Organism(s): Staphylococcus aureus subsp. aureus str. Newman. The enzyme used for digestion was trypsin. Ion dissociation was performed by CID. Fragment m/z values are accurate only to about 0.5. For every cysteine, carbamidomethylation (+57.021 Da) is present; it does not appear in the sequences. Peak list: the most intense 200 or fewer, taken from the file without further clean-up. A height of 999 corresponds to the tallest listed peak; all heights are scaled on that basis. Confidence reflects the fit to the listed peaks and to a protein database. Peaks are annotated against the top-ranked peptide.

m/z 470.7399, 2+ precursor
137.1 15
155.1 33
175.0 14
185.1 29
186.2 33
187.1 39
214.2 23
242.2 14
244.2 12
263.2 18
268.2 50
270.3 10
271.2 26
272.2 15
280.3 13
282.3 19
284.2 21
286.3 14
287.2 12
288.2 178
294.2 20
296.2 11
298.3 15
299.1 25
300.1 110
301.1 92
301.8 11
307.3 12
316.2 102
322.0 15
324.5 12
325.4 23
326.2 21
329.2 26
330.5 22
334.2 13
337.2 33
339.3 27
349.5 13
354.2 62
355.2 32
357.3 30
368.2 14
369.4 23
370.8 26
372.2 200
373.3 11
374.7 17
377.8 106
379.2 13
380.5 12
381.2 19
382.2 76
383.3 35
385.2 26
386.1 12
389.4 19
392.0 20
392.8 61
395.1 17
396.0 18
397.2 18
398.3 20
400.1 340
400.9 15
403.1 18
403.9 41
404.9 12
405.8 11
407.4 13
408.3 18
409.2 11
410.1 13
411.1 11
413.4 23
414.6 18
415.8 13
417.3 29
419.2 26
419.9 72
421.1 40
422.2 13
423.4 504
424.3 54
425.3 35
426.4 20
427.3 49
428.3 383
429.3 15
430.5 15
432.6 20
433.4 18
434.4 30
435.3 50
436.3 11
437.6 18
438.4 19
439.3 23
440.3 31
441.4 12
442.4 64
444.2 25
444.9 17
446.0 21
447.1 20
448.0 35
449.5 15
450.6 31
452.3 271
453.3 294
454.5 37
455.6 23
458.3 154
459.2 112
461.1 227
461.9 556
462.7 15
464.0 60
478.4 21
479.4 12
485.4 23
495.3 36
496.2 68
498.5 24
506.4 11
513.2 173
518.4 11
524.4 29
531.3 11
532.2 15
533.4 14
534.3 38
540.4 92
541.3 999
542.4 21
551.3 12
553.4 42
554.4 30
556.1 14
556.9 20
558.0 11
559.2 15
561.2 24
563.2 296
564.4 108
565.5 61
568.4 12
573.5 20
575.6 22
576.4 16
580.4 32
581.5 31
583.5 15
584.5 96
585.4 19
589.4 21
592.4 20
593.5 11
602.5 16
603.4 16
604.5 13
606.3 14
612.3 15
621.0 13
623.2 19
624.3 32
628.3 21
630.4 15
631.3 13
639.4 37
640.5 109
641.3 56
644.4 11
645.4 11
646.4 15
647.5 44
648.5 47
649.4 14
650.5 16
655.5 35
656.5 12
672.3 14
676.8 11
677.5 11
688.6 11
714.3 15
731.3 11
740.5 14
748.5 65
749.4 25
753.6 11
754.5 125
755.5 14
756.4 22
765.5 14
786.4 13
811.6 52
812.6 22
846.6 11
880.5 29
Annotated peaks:
185.1,y(1)
187.1,b(2)
284.2,b(3)-NH3
300.1,y(2)
301.1,b(3)
372.2,a(4)
377.8,y(6)++
382.2,b(4)-H2O
400.1,b(4)
428.3,y(3)
429.3,y(3) isotope
461.9,precursor-H2O++
495.3,b(5)-H2O
496.2,b(5)-NH3
513.2,b(5)
541.3,y(4)
542.4,y(4) isotope
624.3,b(6)-NH3
640.5,y(5)
754.5,y(6)
755.5,y(6) isotope
756.4,b(7)
Rank 1: ADNVLQDR[+10.0083]
Certainty: 0.99
Runners-up: none
Mods: a heavy SILAC label on R8
Elemental formula: C31[13C]6H63N9[15N]4O15
Calculated monoisotopic mass: 939.4649 Da
Matched intensity: 37%
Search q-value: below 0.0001
Precursor neutral mass: 939.465 Da
Order taken from the database: A1-D2